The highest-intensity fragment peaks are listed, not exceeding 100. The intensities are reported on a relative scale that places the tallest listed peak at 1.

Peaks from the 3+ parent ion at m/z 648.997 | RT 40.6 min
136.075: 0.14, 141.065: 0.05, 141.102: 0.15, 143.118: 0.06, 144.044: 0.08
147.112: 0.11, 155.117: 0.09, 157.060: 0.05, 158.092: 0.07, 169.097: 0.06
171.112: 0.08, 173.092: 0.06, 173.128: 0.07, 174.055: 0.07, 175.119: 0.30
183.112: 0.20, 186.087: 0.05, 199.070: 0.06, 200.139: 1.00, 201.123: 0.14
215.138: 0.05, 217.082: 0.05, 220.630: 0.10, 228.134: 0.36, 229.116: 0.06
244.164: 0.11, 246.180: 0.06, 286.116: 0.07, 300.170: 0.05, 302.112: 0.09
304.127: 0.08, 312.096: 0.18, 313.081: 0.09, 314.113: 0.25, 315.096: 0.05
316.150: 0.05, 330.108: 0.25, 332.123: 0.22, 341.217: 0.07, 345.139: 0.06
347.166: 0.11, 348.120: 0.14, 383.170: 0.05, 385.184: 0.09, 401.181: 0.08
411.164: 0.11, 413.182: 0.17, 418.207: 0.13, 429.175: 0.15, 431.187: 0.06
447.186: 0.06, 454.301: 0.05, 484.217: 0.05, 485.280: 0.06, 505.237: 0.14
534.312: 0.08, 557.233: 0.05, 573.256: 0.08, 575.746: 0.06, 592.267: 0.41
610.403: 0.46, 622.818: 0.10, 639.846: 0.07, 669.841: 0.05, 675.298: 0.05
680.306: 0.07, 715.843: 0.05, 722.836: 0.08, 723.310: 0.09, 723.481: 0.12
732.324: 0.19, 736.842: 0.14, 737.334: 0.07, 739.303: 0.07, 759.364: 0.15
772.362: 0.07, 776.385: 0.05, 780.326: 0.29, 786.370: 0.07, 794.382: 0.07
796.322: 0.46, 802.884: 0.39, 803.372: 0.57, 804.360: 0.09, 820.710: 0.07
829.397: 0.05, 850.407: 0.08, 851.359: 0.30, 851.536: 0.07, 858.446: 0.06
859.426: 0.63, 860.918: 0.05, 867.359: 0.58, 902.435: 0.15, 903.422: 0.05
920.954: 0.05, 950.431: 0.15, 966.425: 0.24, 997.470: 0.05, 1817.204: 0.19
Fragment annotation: 200.139: a(2), 859.426: y(15)^2+, 802.884: y(14)^2+, 228.134: b(2), 759.364: y(13)^2+, 136.075: immonium Y, 147.112: y(1), 622.818: y(10)^2+, 850.407: b(15)^2+, 794.382: y(14)-17^2+, 341.217: b(3), 246.180: y(2), 715.843: y(12)^2+
Peptide: NILSSADYVERGQEHVK
Certainty: 0.90
Calculated mass: 1943.9701 Da; Matched intensity: 23%; Cleavages seen: 7 of 16; From protein: Syntaxin-4 (STX4, Q12846); Location: 244-260; Precursor neutral mass: 1943.969 Da; Order not fixed by the main ion series: N1-I2, A6-D7, Y8-H15

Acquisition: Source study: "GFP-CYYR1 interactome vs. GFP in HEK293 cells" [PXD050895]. Taxon: Homo sapiens. Conditions of this sample: strain: HEK293; material: cell lysate; extract: GFP-Trap affinity pull-down. The proteins were cleaved with trypsin. The fragmentation method was HCD, and the measurements were made on Q Exactive HF-X.